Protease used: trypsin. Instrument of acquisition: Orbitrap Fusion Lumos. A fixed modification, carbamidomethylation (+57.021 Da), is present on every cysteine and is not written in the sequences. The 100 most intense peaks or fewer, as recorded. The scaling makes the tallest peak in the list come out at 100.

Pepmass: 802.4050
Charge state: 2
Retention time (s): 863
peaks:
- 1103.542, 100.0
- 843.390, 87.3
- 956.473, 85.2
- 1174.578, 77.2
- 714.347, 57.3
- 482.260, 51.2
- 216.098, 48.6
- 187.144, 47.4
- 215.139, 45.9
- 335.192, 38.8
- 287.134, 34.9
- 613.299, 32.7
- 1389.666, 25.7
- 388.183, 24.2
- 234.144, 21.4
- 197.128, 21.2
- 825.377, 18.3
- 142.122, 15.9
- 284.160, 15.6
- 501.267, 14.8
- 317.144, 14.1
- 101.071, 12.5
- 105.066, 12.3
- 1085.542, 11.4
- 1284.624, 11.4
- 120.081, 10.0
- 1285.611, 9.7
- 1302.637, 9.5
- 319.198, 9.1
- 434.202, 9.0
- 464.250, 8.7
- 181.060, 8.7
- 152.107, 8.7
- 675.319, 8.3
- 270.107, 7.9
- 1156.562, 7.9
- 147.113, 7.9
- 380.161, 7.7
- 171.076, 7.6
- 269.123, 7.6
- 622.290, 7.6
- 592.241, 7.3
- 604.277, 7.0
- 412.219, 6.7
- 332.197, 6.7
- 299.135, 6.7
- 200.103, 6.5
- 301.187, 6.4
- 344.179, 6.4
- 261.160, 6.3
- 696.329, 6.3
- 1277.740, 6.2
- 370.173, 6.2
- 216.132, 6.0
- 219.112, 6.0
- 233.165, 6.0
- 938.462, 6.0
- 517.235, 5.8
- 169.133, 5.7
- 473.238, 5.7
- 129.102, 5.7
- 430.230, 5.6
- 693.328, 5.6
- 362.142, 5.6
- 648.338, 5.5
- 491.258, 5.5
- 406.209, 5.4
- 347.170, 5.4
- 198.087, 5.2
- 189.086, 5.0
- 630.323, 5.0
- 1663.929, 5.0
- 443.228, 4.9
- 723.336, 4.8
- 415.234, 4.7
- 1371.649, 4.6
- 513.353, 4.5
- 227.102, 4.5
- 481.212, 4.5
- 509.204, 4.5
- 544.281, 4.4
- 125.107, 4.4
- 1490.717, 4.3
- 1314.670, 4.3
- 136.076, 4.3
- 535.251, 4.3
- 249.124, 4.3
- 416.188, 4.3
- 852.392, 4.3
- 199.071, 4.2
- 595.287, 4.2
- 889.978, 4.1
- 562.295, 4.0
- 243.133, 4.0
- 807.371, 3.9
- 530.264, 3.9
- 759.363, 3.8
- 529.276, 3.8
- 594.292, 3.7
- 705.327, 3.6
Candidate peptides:
* LTSQAFIETMFTSK (prob. 0.99)
Explained intensity: 82% | Precursor neutral mass: 1602.795 Da
Marked peaks:
y(1)	147.113
y(2)	234.144
y(3)	335.192
y(4)	482.260
y(5)	613.299
y(6)	714.347
y(7)	843.390
y(8)	956.473
y(9)	1103.542
y(10)	1174.578
y(11)	1302.637
y(12)	1389.666
y(13)	1490.717
b(2)	215.139
b(4)	430.230
b(5)	501.267
b(6)	648.338
y(1)-18	129.102
y(2)-18	216.132
y(4)-18	464.250
y(5)-18	595.287
y(7)-18	825.377
y(8)-18	938.462
y(9)-18	1085.542
y(10)-18	1156.562
y(11)-18	1284.624
y(11)-17	1285.611
y(12)-18	1371.649
b(2)-18	197.128
b(3)-18	284.160
b(4)-18	412.219
b(6)-18	630.323
a(2)	187.144
internal TS-18	171.076
internal TS	189.086
internal SQ-18	198.087
internal QA	200.103
internal SQ	216.098
internal AF	219.112
internal FI-28	233.165
internal IE	243.133
internal FT	249.124
internal FI	261.160
internal SQA-18	269.123
internal SQA	287.134
internal TSQ-18	299.135
internal TSQ	317.144
internal AFI	332.197
internal IET	344.179
internal QAF	347.170
internal TMF	380.161
internal TSQA	388.183
internal SQAF	434.202
internal TMFT	481.212
internal ETMF	509.204
imm Q	101.071
imm F	120.081